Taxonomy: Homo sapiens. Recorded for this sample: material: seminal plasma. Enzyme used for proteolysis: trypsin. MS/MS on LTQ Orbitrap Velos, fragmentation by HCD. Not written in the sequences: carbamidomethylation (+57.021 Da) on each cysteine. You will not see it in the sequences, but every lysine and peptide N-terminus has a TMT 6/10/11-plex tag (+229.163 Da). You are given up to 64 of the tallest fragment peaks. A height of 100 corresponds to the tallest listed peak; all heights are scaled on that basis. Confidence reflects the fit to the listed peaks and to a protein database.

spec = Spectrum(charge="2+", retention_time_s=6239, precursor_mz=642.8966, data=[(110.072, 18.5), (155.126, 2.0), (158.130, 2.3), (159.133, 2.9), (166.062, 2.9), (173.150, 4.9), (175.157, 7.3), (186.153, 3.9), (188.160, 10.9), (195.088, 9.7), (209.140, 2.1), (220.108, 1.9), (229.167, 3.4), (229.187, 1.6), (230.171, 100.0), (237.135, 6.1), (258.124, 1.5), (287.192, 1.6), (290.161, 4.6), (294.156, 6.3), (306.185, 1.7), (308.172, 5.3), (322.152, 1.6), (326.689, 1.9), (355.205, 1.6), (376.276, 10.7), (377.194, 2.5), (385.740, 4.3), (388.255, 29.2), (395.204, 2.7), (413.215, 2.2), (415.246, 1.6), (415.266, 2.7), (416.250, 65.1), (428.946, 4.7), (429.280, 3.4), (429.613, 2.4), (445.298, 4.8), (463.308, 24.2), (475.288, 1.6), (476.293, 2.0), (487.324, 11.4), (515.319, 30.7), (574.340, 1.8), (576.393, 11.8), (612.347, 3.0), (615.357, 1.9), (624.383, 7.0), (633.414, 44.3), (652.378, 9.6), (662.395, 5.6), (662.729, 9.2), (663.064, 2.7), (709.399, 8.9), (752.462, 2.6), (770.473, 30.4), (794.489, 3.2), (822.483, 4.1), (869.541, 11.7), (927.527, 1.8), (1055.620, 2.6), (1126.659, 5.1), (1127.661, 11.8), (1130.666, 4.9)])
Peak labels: 376.276 y1, 463.308 y2, 576.393 y3, 633.414 y4, 770.473 y5, 385.740 y5++, 869.541 y6, 416.250 b1, 515.319 b2, 652.378 b3, 709.399 b4, 355.205 b4++, 822.483 b5, 445.298 y2-H2O, 752.462 y5-H2O, 388.255 a1, 487.324 a2, 624.383 a3, 794.489 a5, 195.088 int(HG), 209.140 int(VH-CO), 237.135 int(VH), 294.156 int(VHG), 308.172 int(HGL), 395.204 int(HGLS), 110.072 Imm-H, 230.171 cleaved tag
Match: WVHGLSK [near certain]
Molecular formula: C55[13C]8H99N13[15N]2O13 | Theoretical neutral mass: 1283.7756 Da | Error: +2.4 ppm | Share of listed intensity explained: 78% | Neutral mass: 1283.779 Da | Peptide ends: one end was not made by the enzyme | Stretches of unproven order: none